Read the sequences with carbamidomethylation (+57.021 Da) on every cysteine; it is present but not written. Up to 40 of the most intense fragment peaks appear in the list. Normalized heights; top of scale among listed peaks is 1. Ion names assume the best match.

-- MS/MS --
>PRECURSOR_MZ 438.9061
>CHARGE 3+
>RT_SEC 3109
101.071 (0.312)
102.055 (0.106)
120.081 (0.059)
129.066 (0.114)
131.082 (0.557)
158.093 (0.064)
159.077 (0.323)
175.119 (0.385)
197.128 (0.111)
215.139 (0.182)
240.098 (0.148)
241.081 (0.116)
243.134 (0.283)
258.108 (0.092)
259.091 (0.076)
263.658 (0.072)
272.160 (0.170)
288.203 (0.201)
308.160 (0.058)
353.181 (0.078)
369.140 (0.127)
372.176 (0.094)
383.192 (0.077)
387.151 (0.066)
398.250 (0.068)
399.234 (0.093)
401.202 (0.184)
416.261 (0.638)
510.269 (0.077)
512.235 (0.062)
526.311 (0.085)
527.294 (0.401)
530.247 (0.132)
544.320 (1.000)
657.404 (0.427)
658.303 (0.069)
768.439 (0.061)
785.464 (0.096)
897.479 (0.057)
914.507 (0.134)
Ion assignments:
- 175.119: y1
- 288.203: y2
- 416.261: y3
- 544.320: y4
- 657.404: y5
- 785.464: y6
- 914.507: y7
- 159.077: b2
- 272.160: b3
- 401.202: b4
- 530.247: b5
- 658.303: b6
- 158.093: y1-NH3
- 398.250: y3-H2O
- 399.234: y3-NH3
- 526.311: y4-H2O
- 527.294: y4-NH3
- 768.439: y6-NH3
- 897.479: y7-NH3
- 383.192: b4-H2O
- 512.235: b5-H2O
- 131.082: a2
- 215.139: internal-LE-CO
- 240.098: internal-EQ-H2O
- 241.081: internal-EE-H2O
- 243.134: internal-LE
- 258.108: internal-EQ
- 259.091: internal-EE
- 369.140: internal-EEQ-H2O
- 372.176: internal-LEE
- 387.151: internal-EEQ
- 101.071: immonium Q
- 102.055: immonium E
What it could be:
#1 SALEEQLQQIR	firm
Molecular formula: C55H95N17O20; Mass error: +1.9 ppm; Matched intensity: 92%; Cleavages seen: 9 of 10; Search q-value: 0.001; Protein's organism: Homo sapiens

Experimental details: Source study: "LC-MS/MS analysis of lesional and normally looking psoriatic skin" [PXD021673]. The sample material stems from Homo sapiens. The sample: material: healthy skin; clinical group: healthy volunteer. Digestion: trypsin. Instrument: Q Exactive, HCD.